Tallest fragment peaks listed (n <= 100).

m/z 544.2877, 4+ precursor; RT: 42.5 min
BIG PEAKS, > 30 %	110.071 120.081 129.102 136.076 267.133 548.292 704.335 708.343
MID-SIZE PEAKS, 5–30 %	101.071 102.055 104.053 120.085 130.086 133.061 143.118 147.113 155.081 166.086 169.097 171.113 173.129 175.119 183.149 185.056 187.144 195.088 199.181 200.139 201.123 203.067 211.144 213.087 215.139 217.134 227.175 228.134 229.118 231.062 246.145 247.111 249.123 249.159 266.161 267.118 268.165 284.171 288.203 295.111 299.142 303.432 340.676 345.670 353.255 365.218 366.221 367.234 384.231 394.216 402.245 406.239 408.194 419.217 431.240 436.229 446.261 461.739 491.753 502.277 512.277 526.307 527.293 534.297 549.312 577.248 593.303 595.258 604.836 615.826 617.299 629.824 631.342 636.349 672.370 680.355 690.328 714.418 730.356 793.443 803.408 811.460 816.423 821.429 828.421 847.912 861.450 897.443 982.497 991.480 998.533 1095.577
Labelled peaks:
y1 +K	147.113
y2 +H	284.171
y3 +F	431.240
y4 +A	502.277
y5 +D	617.299
y6 +S	704.335
y7 +V	803.408
y15 2+	847.912
y16 2+ +V	897.443
y18 2+ +GI	982.497
y18 4+	491.753
b2 +LP	211.144
b3 +G	268.165
b11	1095.577
b11 2+	548.292
b12 2+ +L	604.836
y1-H2O	129.102
y1-NH3	130.086
y2-H2O	266.161
b16-NH3 2+	828.421
a2	183.149
int PGIV	367.234
E immonium	102.055
H immonium	110.071
F immonium	120.081
Y immonium	136.076
Peptide call: LPGIVAEGRSDLYVSDAFHK
Confidence: almost certain, 99%
Modifications: none
Chemical formula: C98H152N26O30
Cleavages seen: 13 of 19
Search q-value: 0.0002
Protein: Antithrombin-III (SERPINC1, P41361)
Protein's organism: Bos taurus
Observed mass: 2173.122 Da

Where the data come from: The study covers Homo sapiens and Mycobacterium tuberculosis H37Rv. Proof-of-concept study testing whether pulmonary tuberculosis can be diagnosed from exhaled breath condensate (EBC) by detecting Mycobacterium tuberculosis lipids, lipoarabinomannan and proteins. Label-free proteomics compared individual EBCs from smear-positive adult TB patients and culture- or smear-positive children with healthy adults, healthy children and adults with bacterial pneumonia, and followed some children during anti-TB treatment. Sample conditions: material: exhaled breath condensate; extract: total protein, trypsin digest. For digestion, trypsin was used. The instrument was Q Exactive HF-X.